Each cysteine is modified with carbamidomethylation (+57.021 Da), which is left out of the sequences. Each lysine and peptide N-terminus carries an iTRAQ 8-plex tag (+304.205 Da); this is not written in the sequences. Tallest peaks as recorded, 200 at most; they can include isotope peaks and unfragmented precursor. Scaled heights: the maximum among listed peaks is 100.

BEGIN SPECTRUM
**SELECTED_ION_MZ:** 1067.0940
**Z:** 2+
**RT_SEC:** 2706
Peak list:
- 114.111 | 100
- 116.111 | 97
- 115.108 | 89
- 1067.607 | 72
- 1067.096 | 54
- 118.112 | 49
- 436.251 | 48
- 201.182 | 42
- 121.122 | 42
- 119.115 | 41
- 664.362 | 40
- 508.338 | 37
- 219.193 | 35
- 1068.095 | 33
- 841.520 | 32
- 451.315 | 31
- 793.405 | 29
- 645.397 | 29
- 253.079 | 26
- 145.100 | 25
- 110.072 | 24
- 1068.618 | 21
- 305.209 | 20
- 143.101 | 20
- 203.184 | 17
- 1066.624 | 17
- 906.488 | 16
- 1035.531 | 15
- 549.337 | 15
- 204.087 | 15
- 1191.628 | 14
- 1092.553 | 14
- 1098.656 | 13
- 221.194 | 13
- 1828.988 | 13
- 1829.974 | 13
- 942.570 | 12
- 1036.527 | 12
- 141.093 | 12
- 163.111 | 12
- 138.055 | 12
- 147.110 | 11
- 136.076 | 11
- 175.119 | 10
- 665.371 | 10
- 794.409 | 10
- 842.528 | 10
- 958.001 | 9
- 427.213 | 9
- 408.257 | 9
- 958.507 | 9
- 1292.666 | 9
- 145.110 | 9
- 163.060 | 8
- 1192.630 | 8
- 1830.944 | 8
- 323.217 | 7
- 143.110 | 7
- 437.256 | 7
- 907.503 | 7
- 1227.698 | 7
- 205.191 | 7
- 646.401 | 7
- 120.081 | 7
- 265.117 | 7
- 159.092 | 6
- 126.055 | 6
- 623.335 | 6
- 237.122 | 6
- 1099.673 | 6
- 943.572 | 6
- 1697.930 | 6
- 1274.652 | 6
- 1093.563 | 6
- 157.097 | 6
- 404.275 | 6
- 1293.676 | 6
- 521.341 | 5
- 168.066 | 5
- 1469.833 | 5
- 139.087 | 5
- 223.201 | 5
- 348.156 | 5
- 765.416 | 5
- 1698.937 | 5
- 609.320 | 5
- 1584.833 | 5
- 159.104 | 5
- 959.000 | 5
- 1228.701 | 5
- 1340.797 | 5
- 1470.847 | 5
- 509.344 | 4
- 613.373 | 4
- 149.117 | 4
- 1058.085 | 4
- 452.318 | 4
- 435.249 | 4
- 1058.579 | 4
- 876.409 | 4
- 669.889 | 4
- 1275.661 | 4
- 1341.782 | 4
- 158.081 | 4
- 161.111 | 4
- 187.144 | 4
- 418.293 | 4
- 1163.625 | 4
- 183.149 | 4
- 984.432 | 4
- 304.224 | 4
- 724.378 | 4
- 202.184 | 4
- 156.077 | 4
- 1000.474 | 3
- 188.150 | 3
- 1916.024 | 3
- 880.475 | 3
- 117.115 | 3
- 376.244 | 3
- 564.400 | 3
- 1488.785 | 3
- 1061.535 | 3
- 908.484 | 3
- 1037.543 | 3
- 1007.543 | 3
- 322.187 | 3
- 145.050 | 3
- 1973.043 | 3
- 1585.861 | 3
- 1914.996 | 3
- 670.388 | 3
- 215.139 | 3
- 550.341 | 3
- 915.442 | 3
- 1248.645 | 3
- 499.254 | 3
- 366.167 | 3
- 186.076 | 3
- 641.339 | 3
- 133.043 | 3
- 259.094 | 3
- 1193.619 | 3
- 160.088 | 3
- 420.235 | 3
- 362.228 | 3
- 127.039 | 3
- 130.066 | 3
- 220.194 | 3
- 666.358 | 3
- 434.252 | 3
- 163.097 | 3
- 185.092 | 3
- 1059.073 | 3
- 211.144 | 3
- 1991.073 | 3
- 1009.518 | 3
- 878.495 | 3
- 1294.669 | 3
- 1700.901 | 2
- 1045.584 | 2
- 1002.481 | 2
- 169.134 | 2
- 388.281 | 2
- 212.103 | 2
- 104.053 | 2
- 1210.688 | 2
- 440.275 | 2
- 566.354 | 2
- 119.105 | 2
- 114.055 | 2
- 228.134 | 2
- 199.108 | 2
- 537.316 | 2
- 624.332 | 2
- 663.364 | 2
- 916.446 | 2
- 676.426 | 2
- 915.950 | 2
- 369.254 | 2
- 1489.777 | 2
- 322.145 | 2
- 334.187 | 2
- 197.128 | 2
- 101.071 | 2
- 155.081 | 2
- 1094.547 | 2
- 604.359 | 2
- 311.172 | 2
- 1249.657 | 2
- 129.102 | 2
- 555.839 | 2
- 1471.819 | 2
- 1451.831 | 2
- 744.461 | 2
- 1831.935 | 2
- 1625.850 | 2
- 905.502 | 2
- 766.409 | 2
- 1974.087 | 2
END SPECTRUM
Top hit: MLDEIEGVTPVHGK 99%
Modified residues: only the fixed ones | Chemical formula: C80[13C]14H157N23[15N]2O28S | Calculated mass: 2132.1761 Da | Intensity explained: 59% | Cleavages seen: 13 of 13 | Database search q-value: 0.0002 | Source protein: 26S proteasome non-ATPase regulatory subunit 13 (C7M84_018719, A0A423SGW9) | Measured neutral mass: 2132.173 Da | Order not fixed by the main ion series: none
Fragment annotation:
114.111 reporter ion
116.111 reporter ion
115.108 reporter ion
1067.607 precursor++ 13C
1067.096 precursor++
118.112 reporter ion
436.251 b1+
121.122 reporter ion
119.115 reporter ion
664.362 b3+
508.338 y2+
841.520 y5+
451.315 y1+
793.405 b4+
645.397 y3+
110.072 immonium H
305.209 whole tag
906.488 b5+
1035.531 b6+
549.337 b2+
1191.628 b8+
1092.553 b7+
1098.656 y8+
942.570 y6+
1036.527 b6+ 13C
665.371 b3+ 13C
794.409 b4+ 13C
842.528 y5+ 13C
408.257 a1+
1292.666 b9+
1192.630 b8+ 13C
437.256 b1+ 13C
1227.698 y9+
646.401 y3+ 13C
943.572 y6+ 13C
1697.930 y13+
1274.652 b9-H2O+
1093.563 b7+ 13C
157.097 internal GV
1293.676 b9+ 13C
521.341 a2+
1469.833 y11+
1698.937 y13+ 13C
1228.701 y9+ 13C
1470.847 y11+ 13C
509.344 y2+ 13C
1058.085 precursor-H2O++
452.318 y1+ 13C
1058.579 precursor-H2O++ 13C
1275.661 b9-H2O+ 13C
1163.625 a8+
117.115 reporter ion
1488.785 b11+
1007.543 a6+
550.341 b2+ 13C
1059.073 precursor-H2O++ 13C2
878.495 a5+
1294.669 b9+ 13C2
169.134 internal PV-CO
104.053 immonium M
119.105 reporter ion
199.108 internal TP
1489.777 b11+ 13C
334.187 internal PVH
197.128 internal PV
129.102 internal GV-CO
744.461 y4+
1625.850 b12+

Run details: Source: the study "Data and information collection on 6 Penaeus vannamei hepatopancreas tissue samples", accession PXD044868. This sample is of Penaeus vannamei origin. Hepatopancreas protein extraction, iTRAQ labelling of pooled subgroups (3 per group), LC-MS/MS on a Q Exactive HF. Digestion of the proteins employed trypsin. Measurements were performed with Q Exactive HF as the instrument.